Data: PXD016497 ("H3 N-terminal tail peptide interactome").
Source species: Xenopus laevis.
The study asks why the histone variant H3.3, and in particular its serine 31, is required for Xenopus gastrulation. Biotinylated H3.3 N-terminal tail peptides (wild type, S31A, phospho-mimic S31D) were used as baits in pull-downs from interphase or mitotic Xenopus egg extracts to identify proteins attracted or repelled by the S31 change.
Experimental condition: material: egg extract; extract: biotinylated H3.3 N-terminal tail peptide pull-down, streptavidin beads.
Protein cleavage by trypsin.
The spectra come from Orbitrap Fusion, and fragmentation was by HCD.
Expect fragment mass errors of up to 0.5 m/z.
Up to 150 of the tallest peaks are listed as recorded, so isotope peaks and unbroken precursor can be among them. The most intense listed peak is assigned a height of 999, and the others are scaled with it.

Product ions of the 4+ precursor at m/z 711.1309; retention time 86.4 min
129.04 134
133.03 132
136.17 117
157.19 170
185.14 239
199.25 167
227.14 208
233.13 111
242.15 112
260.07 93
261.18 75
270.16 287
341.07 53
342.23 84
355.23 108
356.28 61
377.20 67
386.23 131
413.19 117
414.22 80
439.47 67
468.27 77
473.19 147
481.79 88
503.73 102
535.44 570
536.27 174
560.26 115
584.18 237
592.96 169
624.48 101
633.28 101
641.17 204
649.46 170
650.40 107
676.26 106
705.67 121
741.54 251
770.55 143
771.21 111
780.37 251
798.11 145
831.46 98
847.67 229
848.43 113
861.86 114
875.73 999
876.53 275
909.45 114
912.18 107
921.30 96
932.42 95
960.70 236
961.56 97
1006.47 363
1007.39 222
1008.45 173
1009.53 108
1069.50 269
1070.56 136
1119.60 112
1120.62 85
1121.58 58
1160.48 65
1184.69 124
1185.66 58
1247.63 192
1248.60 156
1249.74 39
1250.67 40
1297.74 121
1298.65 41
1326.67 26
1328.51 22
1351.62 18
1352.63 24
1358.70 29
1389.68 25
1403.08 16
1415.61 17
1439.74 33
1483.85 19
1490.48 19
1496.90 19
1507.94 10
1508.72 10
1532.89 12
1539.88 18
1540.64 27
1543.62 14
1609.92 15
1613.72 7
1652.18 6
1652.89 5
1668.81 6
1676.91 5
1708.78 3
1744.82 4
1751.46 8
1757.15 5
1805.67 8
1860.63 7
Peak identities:
- y4, 386.23
- y5 +S, 473.19
- y10, 1069.50
- y10²⁺, 535.44
- y11 +D, 1184.69
- y11²⁺, 592.96
- y12 +L, 1297.74
- y12²⁺, 649.46
- y14²⁺ +AI, 741.54
- y15²⁺ +I, 798.11
- y16²⁺ +Q, 861.86
- b5, 633.28
- b6 +F, 780.37
- b7²⁺ +P, 439.47
- b8 +E, 1006.47
- b8²⁺, 503.73
- b9 +L, 1119.60
- b9²⁺, 560.26
- b10 +Q, 1247.63
- b10²⁺, 624.48
- b23³⁺, 875.73
- y1-H2O, 129.04
- y21-H2O²⁺, 1160.48
- b8 iso1, 1007.39
- y10 iso1, 1070.56
- b9 iso1, 1120.62
- y11 iso1, 1185.66
- b10 iso1, 1248.60
- y12 iso1, 1298.65
ID: AFREEFPELQIAILDPEELKSPAAK
Chance of being right: 0.99
Elemental formula: C130H205N31O40; Theoretical neutral mass: 2840.4960 Da; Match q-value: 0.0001; Source protein: MGC86379 protein (pbdc1.S, Q66IP4); Residues: 78-102; Protein's organism: Xenopus laevis; Neutral mass: 2840.494 Da